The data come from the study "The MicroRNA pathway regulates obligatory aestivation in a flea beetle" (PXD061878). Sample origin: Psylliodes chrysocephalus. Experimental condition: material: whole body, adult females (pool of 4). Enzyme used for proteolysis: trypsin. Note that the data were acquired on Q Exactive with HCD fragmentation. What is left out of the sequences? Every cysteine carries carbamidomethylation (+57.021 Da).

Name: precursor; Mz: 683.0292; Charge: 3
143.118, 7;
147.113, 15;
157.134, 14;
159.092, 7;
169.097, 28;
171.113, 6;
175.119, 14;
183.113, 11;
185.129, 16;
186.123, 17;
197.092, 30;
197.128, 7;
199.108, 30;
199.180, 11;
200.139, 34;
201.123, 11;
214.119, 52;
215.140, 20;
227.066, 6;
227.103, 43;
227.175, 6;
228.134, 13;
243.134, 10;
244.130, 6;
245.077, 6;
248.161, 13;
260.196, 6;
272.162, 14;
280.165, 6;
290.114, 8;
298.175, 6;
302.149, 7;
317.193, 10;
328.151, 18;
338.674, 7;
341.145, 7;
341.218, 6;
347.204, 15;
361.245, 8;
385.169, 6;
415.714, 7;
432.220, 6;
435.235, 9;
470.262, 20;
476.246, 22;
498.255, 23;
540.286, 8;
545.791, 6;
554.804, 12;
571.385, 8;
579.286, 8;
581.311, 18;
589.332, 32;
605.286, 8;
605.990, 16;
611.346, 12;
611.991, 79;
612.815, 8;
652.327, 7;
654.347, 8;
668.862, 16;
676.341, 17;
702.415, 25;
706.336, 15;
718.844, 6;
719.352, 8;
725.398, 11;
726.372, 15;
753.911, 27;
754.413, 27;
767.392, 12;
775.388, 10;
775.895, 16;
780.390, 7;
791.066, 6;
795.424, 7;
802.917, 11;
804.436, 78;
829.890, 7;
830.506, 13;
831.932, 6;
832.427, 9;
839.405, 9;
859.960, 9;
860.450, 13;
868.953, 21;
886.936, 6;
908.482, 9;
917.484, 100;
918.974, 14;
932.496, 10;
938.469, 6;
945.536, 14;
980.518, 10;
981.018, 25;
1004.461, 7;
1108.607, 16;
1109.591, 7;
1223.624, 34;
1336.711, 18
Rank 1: VNPETGLIDYDKLLETAR 99%
Mods: none
Mass error: +1.2 ppm
Share of listed intensity explained: 50%
From protein: Serine hydroxymethyltransferase (PSYICH_LOCUS1901, A0A9P0CFD9)
Neutral mass: 2046.066 Da
Annotated peaks: 917.484 = y16^2, 611.991 = y16^3, 804.436 = y14^2, 214.119 = b2, 1223.624 = y10, 589.332 = y5, 197.092 = b2-NH3, 754.413 = y13^2 iso1, 753.911 = y13^2, 702.415 = y6, 498.255 = internal PETGL, 476.246 = y4, 868.953 = y15^2, 1336.711 = y11, 328.151 = internal PET, 186.123 = a2, 668.862 = y11^2, 1108.607 = y9, 347.204 = y3, 945.536 = y8, 175.119 = y1, 272.162 = internal TGL, 860.450 = y15-NH3^2, 830.506 = y7, 554.804 = y9^2, 725.398 = y12^2, 908.482 = y16-H2O^2, 859.960 = y15-H2O^2, 341.145 = internal NPE, 795.424 = y14-H2O^2, 385.169 = internal PETG